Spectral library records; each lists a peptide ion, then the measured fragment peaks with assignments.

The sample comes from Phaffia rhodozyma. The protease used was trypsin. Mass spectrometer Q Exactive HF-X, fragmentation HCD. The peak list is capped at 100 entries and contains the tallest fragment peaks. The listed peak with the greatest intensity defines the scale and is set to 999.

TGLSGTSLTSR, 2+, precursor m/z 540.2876
110.071 13
119.082 615
120.081 81
129.066 15
129.102 58
130.086 53
131.082 17 a2
136.076 18
143.118 15
147.113 152
159.076 80 b2
169.060 26
173.128 19
175.119 25 y1
178.050 46
185.092 21
186.087 42
195.076 331
201.123 28
202.118 78
205.097 13
212.103 105
213.087 46
219.149 20
227.139 16
228.170 15
229.119 16
230.078 35
230.113 839
245.076 23
246.181 144
247.144 47
259.108 22
271.108 25
272.160 40 b3
294.181 99
301.058 32
302.098 14
341.108 20
341.181 16 b4-H2O
342.145 14
344.145 23
345.249 89
359.118 59
359.171 13
359.192 17 b4
363.199 21 y3
377.145 78
377.182 36
395.706 16 y8-H2O^2+
401.166 21
419.032 15
430.190 29
440.177 32
441.249 23
443.156 14
456.281 16
458.186 99
460.184 13
474.292 99
476.213 13
476.282 16 y4
478.191 16
480.742 110
488.177 69
501.232 104
506.188 72
512.234 14
529.261 19
531.268 18
553.320 47
557.256 47
559.252 19
560.234 51
563.314 56 y5
577.261 105
587.245 38
589.318 23
605.256 141
617.219 31
646.340 86
652.388 24
657.214 12
659.303 22
664.361 42 y6
676.328 30
703.362 457
704.312 21
704.375 84
705.326 12
716.286 12
721.383 139 y7
790.406 33 y8-H2O
808.415 293 y8
832.420 16
837.472 14
850.430 999
921.501 24 y9
961.461 105
978.521 17 y10
Conf.: 99%

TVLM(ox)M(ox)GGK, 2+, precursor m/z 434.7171
110.072 95
116.071 11
128.107 34
129.102 76 y1-H2O
130.086 17 y1-NH3
136.076 49
141.066 14
143.118 19
145.061 14
147.113 26 y1
155.081 17
155.118 26
156.077 13
157.097 12
159.076 23
169.133 32
171.076 18
172.097 29
173.128 999 a2
175.119 52
180.102 13
183.077 16
183.113 14 b2-H2O
185.165 13
187.071 12
187.144 290
197.128 34
200.103 26
201.123 222 b2
210.950 23
212.947 10
215.139 61
216.098 32
239.114 10
244.128 14 y3-NH3
251.150 14
261.126 24
261.155 34 y3
263.160 61
266.161 22
268.129 15
284.172 40
302.660 33 y6-CH4SO^2+
334.658 71 y6^2+
340.197 20
344.193 52 y4-CH4SO
346.170 10
352.195 10 y7-CH4SO^2+
362.026 11
363.023 11
364.023 16
375.235 12
383.215 10
384.192 19 y7^2+
384.222 17
384.703 31
385.880 14
397.255 19
400.230 12
404.561 11
408.191 80 y4
422.563 25
425.209 11
427.230 23
430.246 14
438.198 37
458.206 12
491.228 86 y5-CH4SO
494.771 19
497.281 18
508.253 22
511.250 17
525.313 13
540.314 163
550.812 18
551.313 97
554.304 56
555.227 102 y5
572.278 32
577.289 15
582.334 19
586.301 16
590.362 21
604.312 486 y6-CH4SO
606.830 16
625.358 15
636.346 40
650.300 12
653.374 15
654.357 117
668.310 382 y6
671.347 24
679.387 11
703.381 25 y7-CH4SO
705.388 16
758.357 12
767.377 20 y7
768.390 11
Conf.: 99%